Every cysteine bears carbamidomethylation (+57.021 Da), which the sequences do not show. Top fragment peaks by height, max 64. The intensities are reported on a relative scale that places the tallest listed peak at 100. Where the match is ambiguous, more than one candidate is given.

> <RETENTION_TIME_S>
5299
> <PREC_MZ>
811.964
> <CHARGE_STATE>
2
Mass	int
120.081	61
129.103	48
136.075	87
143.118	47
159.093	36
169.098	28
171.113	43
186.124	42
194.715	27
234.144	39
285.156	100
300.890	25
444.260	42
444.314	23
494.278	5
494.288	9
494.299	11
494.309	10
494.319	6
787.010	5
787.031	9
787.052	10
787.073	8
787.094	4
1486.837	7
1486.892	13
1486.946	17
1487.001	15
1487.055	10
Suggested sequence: GLNVLSGFEVLLFSK
Assignment confidence: highly likely, 90%
Modified residues: none
Chemical formula: C77H123N17O21
Theoretical neutral mass: 1621.9079 Da
Bond coverage: 4 of 14
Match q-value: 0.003
Protein match: Galactokinase (galK, A0A0B7GUW5)
Protein positions: 123-137
Measured neutral mass: 1621.913 Da
Residues the ladder does not order: G1-L2, V4-L11, L12-F13, S14-K15
Fragment matches:
| m/z | ion |
|---|---|
| 120.081 | imm(F) |
| 129.103 | y1-H2O |
| 143.118 | a2 |
| 171.113 | b2 |
| 234.144 | y2 |
| 285.156 | b3 |
| 494.299 | y4 |

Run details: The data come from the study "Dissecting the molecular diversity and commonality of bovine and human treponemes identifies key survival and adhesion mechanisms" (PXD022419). Sample conditions: material: cell pellet. The peptides result from digestion with trypsin. The instrument in this experiment was Q Exactive.